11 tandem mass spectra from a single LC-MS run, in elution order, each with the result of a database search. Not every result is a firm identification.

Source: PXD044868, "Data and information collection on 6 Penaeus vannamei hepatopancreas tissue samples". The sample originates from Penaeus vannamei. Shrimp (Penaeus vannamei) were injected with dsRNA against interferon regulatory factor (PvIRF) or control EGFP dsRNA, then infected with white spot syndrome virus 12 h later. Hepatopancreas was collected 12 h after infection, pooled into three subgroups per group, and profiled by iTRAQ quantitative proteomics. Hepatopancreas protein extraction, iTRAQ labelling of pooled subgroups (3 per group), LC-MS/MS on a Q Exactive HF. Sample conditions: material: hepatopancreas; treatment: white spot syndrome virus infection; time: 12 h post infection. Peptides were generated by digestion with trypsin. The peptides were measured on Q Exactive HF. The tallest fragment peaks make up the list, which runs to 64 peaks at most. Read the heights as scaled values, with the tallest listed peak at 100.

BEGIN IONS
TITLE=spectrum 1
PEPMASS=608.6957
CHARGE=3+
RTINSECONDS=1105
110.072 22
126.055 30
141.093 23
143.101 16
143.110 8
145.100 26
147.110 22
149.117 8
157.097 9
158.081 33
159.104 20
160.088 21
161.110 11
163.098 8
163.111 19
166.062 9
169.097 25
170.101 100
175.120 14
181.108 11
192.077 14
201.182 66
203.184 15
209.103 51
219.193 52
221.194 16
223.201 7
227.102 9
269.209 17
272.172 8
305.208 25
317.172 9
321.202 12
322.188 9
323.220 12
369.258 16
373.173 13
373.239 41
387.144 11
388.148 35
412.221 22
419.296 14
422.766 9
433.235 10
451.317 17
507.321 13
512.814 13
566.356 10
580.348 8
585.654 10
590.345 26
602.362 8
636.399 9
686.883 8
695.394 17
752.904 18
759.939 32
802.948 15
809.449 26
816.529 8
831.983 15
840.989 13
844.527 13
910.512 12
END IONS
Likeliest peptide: [iTRAQ8plex]-K[iTRAQ8plex]GTEYGQK[iTRAQ8plex] via the M+1 peak, toss-up, 45% or none of these, toss-up, 55%
Fragment annotation: 451.317 y1; 636.399 y3; 369.258 b1^2; 512.814 b4^2; 686.883 b7^2; 602.362 precursor-18^3

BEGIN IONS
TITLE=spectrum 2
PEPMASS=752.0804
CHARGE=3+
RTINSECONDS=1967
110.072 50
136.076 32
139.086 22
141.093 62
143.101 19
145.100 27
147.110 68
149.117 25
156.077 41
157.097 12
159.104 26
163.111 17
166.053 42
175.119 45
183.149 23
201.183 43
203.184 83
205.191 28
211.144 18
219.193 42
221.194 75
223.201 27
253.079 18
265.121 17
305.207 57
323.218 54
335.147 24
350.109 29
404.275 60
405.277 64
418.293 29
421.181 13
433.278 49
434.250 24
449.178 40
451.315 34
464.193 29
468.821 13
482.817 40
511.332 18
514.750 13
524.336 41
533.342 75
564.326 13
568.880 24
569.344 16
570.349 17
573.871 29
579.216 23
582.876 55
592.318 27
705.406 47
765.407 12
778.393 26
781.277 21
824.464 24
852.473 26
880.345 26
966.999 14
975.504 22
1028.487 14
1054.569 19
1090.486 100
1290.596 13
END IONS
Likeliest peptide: [iTRAQ8plex]-QK[iTRAQ8plex]VTVPIVSDDEC[Carbamidomethyl]R, near certain, 99%
PTMs: an iTRAQ 8-plex tag on the N-terminus, an iTRAQ 8-plex tag on K2 and carbamidomethylation on C13; Precursor mass error: -2.4 ppm; Order taken from the database: K2-V3, P6-I7, S9-D10
Fragment annotation: 175.119 y1; 335.147 y2; 464.193 y3; 579.216 y4; 781.277 y6; 880.345 y7; 1090.486 y9; 1290.596 y11; 433.278 b1; 482.817 b3^2; 533.342 b4^2; 582.876 b5^2; 524.336 b4-18^2; 573.871 b5-18^2; 405.277 a1

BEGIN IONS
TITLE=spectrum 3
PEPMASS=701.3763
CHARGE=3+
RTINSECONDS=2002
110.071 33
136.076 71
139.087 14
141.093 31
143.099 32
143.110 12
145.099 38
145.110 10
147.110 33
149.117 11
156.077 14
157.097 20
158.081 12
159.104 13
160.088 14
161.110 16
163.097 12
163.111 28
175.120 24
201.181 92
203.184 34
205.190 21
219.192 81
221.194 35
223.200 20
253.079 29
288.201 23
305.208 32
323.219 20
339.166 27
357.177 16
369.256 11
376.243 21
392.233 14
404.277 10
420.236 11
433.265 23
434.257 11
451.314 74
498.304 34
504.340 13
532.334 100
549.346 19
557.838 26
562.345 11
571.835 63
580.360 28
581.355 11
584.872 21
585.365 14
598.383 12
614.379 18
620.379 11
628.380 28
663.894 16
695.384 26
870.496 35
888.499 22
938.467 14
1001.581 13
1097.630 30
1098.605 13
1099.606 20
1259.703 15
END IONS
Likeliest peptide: [iTRAQ8plex]-AGVPTASLYNEN[Deamidated]EK[iTRAQ8plex], very likely, 95%
PTMs: an iTRAQ 8-plex tag on the N-terminus, deamidation on N12 and an iTRAQ 8-plex tag on K14; Precursor mass error: -3.9 ppm; Order taken from the database: P4-S7, N10-E11
Fragment annotation: 451.314 y1; 580.360 y2; 695.384 y3; 938.467 y5; 376.243 b1; 433.265 b2; 532.334 b3; 888.499 b7; 1001.581 b8; 562.345 y2-18; 870.496 b7-18; 504.340 a3; 136.076 imm. Y; 305.208 cleaved tag

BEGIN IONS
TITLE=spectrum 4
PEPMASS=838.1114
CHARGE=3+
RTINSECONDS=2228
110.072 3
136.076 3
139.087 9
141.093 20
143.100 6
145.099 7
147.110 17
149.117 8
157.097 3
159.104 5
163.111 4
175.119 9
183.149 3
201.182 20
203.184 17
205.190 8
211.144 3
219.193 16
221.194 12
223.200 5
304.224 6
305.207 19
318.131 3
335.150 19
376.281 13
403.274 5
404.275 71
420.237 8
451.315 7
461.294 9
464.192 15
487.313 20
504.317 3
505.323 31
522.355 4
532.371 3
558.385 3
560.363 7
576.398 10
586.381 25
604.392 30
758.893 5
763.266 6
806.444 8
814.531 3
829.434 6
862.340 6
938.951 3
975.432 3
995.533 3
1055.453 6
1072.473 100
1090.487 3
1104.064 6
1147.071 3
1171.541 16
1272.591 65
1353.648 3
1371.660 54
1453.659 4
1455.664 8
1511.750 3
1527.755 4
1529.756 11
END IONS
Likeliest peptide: [iTRAQ8plex]-DAWK[iTRAQ8plex]EYDAC[Carbamidomethyl]ELAK[iTRAQ8plex] via the M+1 peak, toss-up, 45% or none of these, toss-up, 55%
Fragment annotation: 451.315 y1; 522.355 y2; 995.533 y6; 420.237 b1; 758.893 b7^2; 938.951 b10^2; 505.323 y2-17; 136.076 imm. Y

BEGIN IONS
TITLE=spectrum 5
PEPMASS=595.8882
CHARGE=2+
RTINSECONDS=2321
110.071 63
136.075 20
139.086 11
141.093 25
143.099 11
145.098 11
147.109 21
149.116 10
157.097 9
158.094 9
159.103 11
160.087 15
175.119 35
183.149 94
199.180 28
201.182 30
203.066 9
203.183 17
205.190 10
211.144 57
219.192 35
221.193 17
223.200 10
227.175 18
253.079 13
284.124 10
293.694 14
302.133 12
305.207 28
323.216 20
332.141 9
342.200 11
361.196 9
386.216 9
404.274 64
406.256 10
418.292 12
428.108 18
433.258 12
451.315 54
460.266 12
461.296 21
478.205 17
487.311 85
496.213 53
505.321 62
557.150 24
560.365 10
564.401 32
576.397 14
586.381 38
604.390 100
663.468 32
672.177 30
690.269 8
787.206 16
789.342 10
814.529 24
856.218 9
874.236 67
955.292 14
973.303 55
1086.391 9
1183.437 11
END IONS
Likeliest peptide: LLDSVVIK[iTRAQ8plex], likely, 65% or none of these, long shot, 35%
Fragment annotation: 451.315 y1; 564.401 y2; 663.468 y3; 227.175 b2; 342.200 b3; 199.180 a2

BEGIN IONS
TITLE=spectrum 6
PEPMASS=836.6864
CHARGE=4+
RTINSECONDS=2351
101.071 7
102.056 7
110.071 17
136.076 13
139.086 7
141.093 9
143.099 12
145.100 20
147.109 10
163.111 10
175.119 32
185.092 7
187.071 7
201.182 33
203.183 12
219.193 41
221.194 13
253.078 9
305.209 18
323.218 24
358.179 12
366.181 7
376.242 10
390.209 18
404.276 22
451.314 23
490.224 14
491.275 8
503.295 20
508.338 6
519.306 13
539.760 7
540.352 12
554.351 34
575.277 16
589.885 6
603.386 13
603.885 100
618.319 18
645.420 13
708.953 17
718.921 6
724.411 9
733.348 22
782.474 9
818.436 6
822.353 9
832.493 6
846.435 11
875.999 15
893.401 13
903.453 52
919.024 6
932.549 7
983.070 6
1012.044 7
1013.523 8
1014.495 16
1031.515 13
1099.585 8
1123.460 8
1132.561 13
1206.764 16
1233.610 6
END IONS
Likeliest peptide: [iTRAQ8plex]-VDK[iTRAQ8plex]GVVPLM[Oxidation]GSEGESTTQGLDDLSQR via the M+1 peak, very likely, 95%
PTMs: an iTRAQ 8-plex tag on the N-terminus, an iTRAQ 8-plex tag on K3 and oxidation on M9; Order taken from the database: K3-V5, P7-L8, G10-E12, G13-E14, S24-Q25
Fragment annotation: 175.119 y1; 390.209 y3; 503.295 y4; 618.319 y5; 733.348 y6; 846.435 y7; 903.453 y8; 1031.515 y9; 1132.561 y10; 1233.610 y11; 404.276 b1; 519.306 b2; 554.351 b5^2; 1206.764 b6; 603.885 b6^2; 708.953 b8^2; 782.474 b9^2; 919.024 b12^2; 1012.044 b14^2; 1014.495 y9-17; 187.071 internal-EG; 358.179 internal-PLM[Oxidation]; 101.071 imm. Q; 102.056 imm. E

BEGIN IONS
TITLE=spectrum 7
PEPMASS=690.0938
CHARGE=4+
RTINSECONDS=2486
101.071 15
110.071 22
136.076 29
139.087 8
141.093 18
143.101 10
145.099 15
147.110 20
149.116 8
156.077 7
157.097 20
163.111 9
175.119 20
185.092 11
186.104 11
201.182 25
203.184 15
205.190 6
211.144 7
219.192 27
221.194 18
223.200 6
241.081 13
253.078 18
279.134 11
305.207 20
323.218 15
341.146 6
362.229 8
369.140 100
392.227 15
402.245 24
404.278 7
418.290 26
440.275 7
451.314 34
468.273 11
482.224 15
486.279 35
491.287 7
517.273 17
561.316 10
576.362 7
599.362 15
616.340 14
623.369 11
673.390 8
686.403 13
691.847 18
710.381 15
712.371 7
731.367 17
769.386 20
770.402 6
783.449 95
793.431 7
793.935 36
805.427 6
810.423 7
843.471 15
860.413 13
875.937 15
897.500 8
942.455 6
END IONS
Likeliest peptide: [iTRAQ8plex]-YGGQFPSRPD[Methyl]NVNFEDVDGVAR, likely, 70% or [iTRAQ8plex]-YGGQFPSR[Methyl]PDNVNFEDVDGVAR, long shot, 20%
The doubt is over which residue is modified.
Fragment annotation (top candidate): 175.119 y1; 402.245 y4; 517.273 y5; 616.340 y6; 731.367 y7; 860.413 y8; 468.273 b1; 710.381 b4; 712.371 b10^2; 769.386 b11^2; 875.937 b13^2; 942.455 y17-17^2; 810.423 b12-17^2; 440.275 a1; 341.146 internal-PD[Methyl]N; 101.071 imm. Q; 136.076 imm. Y

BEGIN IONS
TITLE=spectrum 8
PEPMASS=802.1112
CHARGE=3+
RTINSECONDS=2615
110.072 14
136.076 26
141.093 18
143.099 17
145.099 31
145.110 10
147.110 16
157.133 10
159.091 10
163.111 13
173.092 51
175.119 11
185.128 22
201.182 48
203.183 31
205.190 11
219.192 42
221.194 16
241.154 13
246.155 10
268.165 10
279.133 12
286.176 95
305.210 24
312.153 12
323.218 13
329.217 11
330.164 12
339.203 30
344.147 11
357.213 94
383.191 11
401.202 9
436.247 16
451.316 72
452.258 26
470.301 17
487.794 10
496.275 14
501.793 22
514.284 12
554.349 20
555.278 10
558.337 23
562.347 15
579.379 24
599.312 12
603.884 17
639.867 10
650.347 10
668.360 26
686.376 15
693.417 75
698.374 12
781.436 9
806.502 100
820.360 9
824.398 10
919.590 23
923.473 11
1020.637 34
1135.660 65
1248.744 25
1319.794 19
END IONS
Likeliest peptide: [iTRAQ8plex]-K[iTRAQ8plex]IQEVLHQMGQEEAR, toss-up, 55% or none of these, toss-up, 45%
Fragment annotation: 175.119 y1; 246.155 y2; 820.360 y7; 554.349 b4^2; 603.884 b5^2; 110.072 imm. H; 305.210 cleaved tag

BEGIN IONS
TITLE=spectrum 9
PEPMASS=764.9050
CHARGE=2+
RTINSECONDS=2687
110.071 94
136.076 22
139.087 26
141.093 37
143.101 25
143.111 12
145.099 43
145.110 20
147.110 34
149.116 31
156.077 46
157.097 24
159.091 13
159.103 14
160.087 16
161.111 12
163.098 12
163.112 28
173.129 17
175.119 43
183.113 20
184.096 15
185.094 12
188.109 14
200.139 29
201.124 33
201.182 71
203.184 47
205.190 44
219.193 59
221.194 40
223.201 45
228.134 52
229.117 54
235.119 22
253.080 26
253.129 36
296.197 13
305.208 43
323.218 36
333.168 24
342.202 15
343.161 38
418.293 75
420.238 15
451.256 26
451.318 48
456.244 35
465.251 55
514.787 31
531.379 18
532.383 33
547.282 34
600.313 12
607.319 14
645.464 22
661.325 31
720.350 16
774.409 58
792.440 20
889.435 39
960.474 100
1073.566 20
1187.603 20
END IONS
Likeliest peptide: IDINIADINPTSSR, near certain, 99%
PTMs: none; Precursor mass error: +4.0 ppm; Order taken from the database: I1-D2, P10-S13
Fragment annotation: 175.119 y1; 547.282 y5; 661.325 y6; 774.409 y7; 889.435 y8; 960.474 y9; 1073.566 y10; 1187.603 y11; 229.117 b2; 342.202 b3; 456.244 b4; 201.124 a2; 343.161 internal-DIN

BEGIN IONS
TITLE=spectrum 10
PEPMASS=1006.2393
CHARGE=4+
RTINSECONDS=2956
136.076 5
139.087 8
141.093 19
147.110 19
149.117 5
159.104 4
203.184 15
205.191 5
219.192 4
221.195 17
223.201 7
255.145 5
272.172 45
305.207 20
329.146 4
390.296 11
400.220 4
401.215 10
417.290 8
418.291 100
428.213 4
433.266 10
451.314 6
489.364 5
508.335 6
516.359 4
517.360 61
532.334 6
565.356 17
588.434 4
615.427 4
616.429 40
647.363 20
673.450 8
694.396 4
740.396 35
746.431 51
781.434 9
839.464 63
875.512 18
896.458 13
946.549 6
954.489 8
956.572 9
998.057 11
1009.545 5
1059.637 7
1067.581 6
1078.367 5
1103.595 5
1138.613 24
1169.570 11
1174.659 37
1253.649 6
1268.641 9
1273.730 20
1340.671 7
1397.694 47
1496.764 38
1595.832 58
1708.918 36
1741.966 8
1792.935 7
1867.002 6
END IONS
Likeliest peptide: [iTRAQ8plex]-QVDVPIM[Oxidation]TNDDC[Carbamidomethyl]NAVYGIVGN[Deamidated]GVVC[Carbamidomethyl]IDSEGGK[iTRAQ8plex] via the M+1 peak, toss-up, 40% or [iTRAQ8plex]-QVDVPIM[Oxidation]TNDDC[Carbamidomethyl]N[Deamidated]AVYGIVGN[Deamidated]GVVC[Carbamidomethyl]IDSEGGK[iTRAQ8plex], long shot, 15% or [iTRAQ8plex]-QVDVPIM[Oxidation]TN[Deamidated]DDC[Carbamidomethyl]NAVYGIVGN[Deamidated]GVVC[Carbamidomethyl]IDSEGGK[iTRAQ8plex], long shot, 10% or [iTRAQ8plex]-QVDVPIM[Oxidation]TNDDC[Carbamidomethyl]N[Deamidated]AVYGIVGNGVVC[Carbamidomethyl]IDSEGGK[iTRAQ8plex] via the M+1 peak, long shot, 10% or none of these, long shot, 25%
Fragment annotation (top candidate): 451.314 y1; 508.335 y2; 565.356 y3; 694.396 y4; 781.434 y5; 896.458 y6; 1009.545 y7; 1169.570 y8; 1268.641 y9; 433.266 b1; 532.334 b2; 647.363 b3; 746.431 b4; 956.572 b6; 1103.595 b7; 136.076 imm. Y

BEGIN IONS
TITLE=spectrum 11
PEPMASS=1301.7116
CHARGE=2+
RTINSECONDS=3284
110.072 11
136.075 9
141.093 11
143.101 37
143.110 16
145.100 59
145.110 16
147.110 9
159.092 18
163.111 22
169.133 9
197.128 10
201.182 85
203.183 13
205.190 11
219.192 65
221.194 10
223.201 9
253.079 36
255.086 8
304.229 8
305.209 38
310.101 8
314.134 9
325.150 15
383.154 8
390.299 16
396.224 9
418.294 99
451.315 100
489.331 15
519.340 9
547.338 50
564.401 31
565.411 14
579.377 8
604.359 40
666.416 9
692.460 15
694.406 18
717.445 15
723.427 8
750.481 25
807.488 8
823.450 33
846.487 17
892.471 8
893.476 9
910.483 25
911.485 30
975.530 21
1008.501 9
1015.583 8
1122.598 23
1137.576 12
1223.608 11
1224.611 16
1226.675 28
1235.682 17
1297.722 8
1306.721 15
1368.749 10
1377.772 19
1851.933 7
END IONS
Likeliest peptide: [iTRAQ8plex]-LEFESPESPSESLLWLK[iTRAQ8plex] via the M+3 peak, near certain, 99%
PTMs: an iTRAQ 8-plex tag on the N-terminus and an iTRAQ 8-plex tag on K17; Order taken from the database: P6-S8, P9-L14
Fragment annotation: 451.315 y1; 564.401 y2; 750.481 y3; 418.294 b1; 547.338 b2; 694.406 b3; 823.450 b4; 910.483 b5; 1223.608 b8; 892.471 b5-18; 390.299 a1; 519.340 a2; 666.416 a3; 314.134 internal-ESP; 159.092 imm. W; 305.209 cleaved tag; 893.476 b5-18 isotope; 911.485 b5 isotope; 1224.611 b8 isotope